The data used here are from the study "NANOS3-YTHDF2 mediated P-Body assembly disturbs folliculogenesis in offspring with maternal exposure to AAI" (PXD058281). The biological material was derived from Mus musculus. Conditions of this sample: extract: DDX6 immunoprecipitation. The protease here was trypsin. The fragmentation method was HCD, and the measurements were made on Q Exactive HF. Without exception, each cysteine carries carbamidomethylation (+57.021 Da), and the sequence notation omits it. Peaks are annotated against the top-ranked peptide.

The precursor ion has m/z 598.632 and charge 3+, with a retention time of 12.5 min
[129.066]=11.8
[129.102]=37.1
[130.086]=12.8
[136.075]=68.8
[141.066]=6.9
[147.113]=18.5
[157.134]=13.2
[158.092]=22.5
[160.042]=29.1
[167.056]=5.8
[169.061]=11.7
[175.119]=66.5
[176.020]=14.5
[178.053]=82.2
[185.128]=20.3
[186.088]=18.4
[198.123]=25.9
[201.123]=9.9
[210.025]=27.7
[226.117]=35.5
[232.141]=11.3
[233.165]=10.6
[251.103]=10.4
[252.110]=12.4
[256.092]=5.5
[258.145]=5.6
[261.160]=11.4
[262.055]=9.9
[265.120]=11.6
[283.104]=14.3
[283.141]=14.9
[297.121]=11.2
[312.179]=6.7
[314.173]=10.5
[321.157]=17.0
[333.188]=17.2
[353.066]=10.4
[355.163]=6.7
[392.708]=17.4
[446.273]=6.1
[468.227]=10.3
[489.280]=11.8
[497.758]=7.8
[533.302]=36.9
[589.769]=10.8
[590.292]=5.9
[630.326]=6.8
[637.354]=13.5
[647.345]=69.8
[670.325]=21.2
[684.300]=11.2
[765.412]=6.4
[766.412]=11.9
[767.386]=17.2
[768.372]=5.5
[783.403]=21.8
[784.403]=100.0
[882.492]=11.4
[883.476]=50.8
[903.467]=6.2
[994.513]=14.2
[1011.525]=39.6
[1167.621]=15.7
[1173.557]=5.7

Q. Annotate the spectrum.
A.
175.119	y1 +R
232.141	y2 +G
333.188	y3 +T
446.273	y4 +L
533.302	y5 +S
647.345	y6 +N
784.403	y7 +H
392.708	y7++
883.476	y8 +V
1011.525	y9 +Q
1167.621	y11 +GV
226.117	b2 +PQ
283.141	b3 +G
684.300	b7
158.092	y1-NH3
630.326	y6-NH3
767.386	y7-NH3
994.513	y9-NH3
497.758	y9-NH3++
198.123	a2
186.088	int QG
201.123	int SL
252.110	int HN
258.145	int TGV

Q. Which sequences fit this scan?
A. PQGQDTGVQVHNSLTGR [secure, 99%]

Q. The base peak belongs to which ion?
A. The signal at m/z 784.403 is annotated y7: the last 7 residues (HNSLTGR), charge 1+.

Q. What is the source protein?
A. Probable cysteine--tRNA ligase, mitochondrial (Cars2, Q8BYM8), residues 30 to 46.